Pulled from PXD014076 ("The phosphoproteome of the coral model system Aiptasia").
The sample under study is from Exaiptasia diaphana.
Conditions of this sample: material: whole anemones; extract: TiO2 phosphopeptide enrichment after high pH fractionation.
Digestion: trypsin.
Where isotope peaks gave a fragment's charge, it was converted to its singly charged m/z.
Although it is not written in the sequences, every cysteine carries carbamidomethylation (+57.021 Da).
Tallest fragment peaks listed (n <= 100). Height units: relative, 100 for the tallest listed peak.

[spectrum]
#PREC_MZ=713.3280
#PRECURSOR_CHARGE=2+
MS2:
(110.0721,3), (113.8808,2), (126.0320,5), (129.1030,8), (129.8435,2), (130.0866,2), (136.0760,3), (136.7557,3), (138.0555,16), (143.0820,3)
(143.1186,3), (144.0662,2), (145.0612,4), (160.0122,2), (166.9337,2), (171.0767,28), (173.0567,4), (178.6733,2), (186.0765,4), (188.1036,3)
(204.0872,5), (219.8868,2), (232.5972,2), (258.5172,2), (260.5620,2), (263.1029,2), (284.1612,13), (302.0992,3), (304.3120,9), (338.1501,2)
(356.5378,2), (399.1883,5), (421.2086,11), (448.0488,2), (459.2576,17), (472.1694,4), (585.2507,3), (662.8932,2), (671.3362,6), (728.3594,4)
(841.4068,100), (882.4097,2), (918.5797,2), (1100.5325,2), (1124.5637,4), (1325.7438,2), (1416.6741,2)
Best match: DGEP[+15.9949]GLP[+15.9949]GPDGPTGK, probability 75%
Interpreted peaks:
- 129.10: y1-H2O
- 130.09: y1-NH3
- 143.08: int(P[+15.9949]G-CO)
- 145.06: a2
- 171.08: int(P[+15.9949]G)
- 173.06: b2
- 284.16: int(P[+15.9949]GL)
- 302.10: b3
- 421.21: y9++
- 459.26: y5
- 472.17: b5
- 585.25: b6
- 671.34: y7
- 728.36: y8
- 841.41: y9
- 1124.56: y12